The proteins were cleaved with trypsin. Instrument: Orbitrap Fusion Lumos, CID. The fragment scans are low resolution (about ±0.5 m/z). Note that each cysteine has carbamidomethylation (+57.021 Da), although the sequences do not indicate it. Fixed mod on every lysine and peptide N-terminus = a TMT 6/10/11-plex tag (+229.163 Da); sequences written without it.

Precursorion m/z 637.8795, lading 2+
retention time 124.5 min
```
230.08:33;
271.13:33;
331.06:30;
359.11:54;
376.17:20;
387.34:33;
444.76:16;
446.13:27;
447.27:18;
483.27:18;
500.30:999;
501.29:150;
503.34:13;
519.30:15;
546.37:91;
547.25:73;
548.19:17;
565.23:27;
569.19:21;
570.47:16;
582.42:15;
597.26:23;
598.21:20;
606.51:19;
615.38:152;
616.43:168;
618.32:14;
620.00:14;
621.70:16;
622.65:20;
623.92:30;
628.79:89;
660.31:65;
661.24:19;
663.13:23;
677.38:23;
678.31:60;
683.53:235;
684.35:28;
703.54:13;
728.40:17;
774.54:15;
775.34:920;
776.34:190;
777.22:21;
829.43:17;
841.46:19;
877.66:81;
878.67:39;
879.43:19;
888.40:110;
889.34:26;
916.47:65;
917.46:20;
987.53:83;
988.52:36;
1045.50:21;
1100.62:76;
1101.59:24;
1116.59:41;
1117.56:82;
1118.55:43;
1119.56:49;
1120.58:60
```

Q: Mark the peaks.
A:
387.34,y(3)
500.30,y(4)
615.38,y(5)
916.47,y(8)
359.11,b(1)
446.13,b(2)
547.25,b(3)
660.31,b(4)
775.34,b(5)
888.40,b(6)
987.53,b(7)
1100.62,b(8)
271.13,y(2)-17
597.26,y(5)-18
331.06,a(1)
628.79,parent-18^2+
501.29,y(4) iso1
548.19,b(3) iso1
661.24,b(4) iso1
776.34,b(5) iso1
889.34,b(6) iso1
917.46,y(8) iso1
988.52,b(7) iso1
1101.59,b(8) iso1

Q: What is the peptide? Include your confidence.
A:
* ESTLDLVLR (secure)

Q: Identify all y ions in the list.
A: y3, y4, y5 and y8.

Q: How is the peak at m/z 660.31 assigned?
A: The peak at m/z 660.31 is assigned to b(4), which represents the first 4 residues (ESTL), charge 1+.

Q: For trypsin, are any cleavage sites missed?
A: The peptide contains none.

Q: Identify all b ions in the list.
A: b1, b2, b3, b4, b5, b6, b7 and b8.